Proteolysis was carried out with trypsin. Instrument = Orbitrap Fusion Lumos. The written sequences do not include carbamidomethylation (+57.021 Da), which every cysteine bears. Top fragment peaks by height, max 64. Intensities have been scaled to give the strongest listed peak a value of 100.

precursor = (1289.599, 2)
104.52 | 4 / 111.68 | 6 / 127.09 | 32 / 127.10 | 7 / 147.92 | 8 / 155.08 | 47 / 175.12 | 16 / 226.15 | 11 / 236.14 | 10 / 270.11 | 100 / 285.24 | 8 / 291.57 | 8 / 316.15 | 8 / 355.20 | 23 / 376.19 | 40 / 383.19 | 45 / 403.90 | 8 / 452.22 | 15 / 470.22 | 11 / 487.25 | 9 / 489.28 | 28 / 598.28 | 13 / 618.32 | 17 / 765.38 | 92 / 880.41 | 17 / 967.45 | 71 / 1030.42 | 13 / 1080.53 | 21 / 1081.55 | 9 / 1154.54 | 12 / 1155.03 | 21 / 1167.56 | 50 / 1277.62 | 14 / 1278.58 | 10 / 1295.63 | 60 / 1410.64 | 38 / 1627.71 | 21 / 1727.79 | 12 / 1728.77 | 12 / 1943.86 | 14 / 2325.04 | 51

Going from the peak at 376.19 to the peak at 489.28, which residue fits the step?
Taking the difference yields 113.09, in agreement with leucine or isoleucine (L/I), residue mass 113.08.

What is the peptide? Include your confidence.
GPVPGDLSQTSEDQSLSDFEISNR (99%)

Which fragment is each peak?
270.11  PGD internal
765.38  y6
967.45  y8
1295.63  y11
2325.04  y21
1167.56  y10
155.08  b2
383.19  PGDL internal
376.19  y3
1410.64  y12
127.09  a2
489.28  y4
1080.53  y9
618.32  y5
880.41  y7
175.12  y1
1943.86  b19-NH3
1277.62  y11-H2O
598.28  PGDLSQ internal
1727.79  y15
470.22  PGDLS internal
226.15  a3
1278.58  y11-NH3
236.14  b3-H2O

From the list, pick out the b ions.
b2.

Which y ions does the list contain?
y1, y3, y4, y5, y6, y7, y8, y9, y10, y11, y12, y15 and y21.

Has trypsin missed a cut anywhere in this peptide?
None were missed.

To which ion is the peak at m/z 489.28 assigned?
Ion y4 is the peak at m/z 489.28: the last 4 residues (ISNR), charge 1+.